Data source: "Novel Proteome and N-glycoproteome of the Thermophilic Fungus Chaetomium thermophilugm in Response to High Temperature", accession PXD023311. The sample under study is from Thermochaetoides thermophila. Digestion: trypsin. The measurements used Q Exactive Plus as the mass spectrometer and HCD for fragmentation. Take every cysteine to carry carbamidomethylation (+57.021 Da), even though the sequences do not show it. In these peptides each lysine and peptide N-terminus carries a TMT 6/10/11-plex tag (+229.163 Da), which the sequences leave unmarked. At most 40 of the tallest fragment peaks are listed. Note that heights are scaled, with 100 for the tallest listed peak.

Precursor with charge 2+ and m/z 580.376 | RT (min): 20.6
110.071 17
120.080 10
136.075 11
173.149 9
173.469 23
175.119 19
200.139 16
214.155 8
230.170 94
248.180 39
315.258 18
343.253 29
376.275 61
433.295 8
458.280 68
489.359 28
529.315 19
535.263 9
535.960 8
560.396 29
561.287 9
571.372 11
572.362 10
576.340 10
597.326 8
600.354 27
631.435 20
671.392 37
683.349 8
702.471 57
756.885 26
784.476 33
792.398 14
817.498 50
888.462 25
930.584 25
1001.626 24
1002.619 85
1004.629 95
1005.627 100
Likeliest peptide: LDAAALK (confidence 99%)
Formula: C47[13C]8H96N10[15N]2O14
Monoisotopic mass: 1158.7378 Da
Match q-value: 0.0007
Protein match: DNA mismatch repair protein msh2-like protein (CTHT_0016610, G0S2B1)
Residues: 293-299
Organism: Chaetomium thermophilum
Neutral mass: 1158.737 Da
Residues whose order the peaks leave open: none
Identified fragments:
230.170: whole tag
315.258: a1
343.253: b1
376.275: y1
458.280: b2
489.359: y2
529.315: b3
560.396: y3
571.372: prec-H2O²⁺
572.362: a4
600.354: b4
631.435: y4
671.392: b5
702.471: y5
784.476: b6
817.498: y6